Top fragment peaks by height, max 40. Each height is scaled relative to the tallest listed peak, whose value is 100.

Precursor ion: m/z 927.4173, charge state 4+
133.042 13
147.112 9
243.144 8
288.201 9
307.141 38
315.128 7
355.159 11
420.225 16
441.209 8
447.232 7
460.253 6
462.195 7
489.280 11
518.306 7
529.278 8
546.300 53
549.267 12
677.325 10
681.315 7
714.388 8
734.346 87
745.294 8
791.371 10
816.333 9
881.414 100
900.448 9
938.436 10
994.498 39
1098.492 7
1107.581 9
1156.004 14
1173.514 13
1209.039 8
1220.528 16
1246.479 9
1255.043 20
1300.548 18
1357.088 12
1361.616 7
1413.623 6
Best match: GK[Carbamidomethyl]GFVPAGESSSEAGGENYKDADEC[Carbamidomethyl]LLFGQEIC[Carbamidomethyl]K (weak) / [Carbamidomethyl]-GKGFVPAGESSSEAGGENYKDADEC[Carbamidomethyl]LLFGQEIC[Carbamidomethyl]K (very weak)
The doubt is over which residue is modified.
Labelled peaks for the leading candidate: [(133.04, "Imm-C(cam)"), (147.11, "y1"), (243.14, "b2"), (307.14, "y2"), (315.13, "int GQE"), (355.16, "int PAGE"), (420.23, "y3"), (441.21, "y7^2"), (447.23, "b4"), (462.20, "int FGQE"), (489.28, "int K[Carbamidomethyl]GFV"), (518.31, "a5"), (529.28, "b5-NH3"), (546.30, "b5"), (549.27, "y4"), (677.33, "y5"), (681.32, "b14^2"), (714.39, "b7"), (734.35, "y6"), (881.41, "y7"), (900.45, "b9"), (994.50, "y8"), (1098.49, "b22^2"), (1107.58, "y9"), (1156.00, "b23^2"), (1173.51, "y20^2"), (1209.04, "y21^2"), (1220.53, "b24^2"), (1300.55, "b25^2"), (1357.09, "b26^2"), (1361.62, "b14"), (1413.62, "b27^2")]

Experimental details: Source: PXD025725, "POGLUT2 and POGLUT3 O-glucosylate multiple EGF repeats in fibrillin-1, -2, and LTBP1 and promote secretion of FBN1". Sample source (organism): Homo sapiens. Sample details: strain: HEK293T; material: recombinant protein purified from conditioned medium; genotype: wild type; protein: LTBP1. Proteins were subjected to digestion with trypsin. The measurements used Q Exactive as the mass spectrometer and HCD for fragmentation.